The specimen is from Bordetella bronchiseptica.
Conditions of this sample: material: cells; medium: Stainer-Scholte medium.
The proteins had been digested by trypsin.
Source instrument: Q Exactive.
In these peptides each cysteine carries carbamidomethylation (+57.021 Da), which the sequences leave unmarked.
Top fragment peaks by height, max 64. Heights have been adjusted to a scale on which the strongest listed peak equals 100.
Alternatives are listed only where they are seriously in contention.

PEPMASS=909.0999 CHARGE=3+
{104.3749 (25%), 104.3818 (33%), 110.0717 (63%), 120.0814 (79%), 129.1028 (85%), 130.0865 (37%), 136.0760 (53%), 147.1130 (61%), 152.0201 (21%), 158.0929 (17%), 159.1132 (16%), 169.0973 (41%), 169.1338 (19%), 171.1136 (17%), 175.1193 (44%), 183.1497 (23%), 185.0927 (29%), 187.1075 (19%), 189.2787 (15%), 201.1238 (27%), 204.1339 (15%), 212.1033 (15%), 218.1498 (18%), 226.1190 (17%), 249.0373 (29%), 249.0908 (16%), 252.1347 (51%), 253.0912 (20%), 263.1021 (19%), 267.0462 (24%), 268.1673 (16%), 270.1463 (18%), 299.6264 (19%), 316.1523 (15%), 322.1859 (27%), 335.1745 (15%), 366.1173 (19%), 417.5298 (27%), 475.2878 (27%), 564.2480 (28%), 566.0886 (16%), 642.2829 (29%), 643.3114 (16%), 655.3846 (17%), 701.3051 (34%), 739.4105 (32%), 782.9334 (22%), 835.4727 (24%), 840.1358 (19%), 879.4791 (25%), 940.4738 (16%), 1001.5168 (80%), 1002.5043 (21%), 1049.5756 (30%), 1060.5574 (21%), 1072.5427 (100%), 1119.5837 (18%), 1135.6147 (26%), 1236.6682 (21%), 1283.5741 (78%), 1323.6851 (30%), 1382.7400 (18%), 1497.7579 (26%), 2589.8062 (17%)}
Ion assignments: 110.0717 (imm H), 120.0814 (imm F), 129.1028 (y1-H2O), 130.0865 (y1-NH3), 147.1130 (y1), 201.1238 (y2-NH3), 218.1498 (y2), 252.1347 (int PAT-H2O), 270.1463 (int PAT), 316.1523 (int IDS), 564.2480 (y5), 642.2829 (y12 2+), 701.3051 (y6), 739.4105 (b7), 1001.5168 (b9), 1072.5427 (b10), 1283.5741 (y12), 1323.6851 (b13-H2O)
Shortlist:
1. ARPIDSVFDAPATTPLDDAAHCDAAK: probable, 90%
Mass error: -1.3 ppm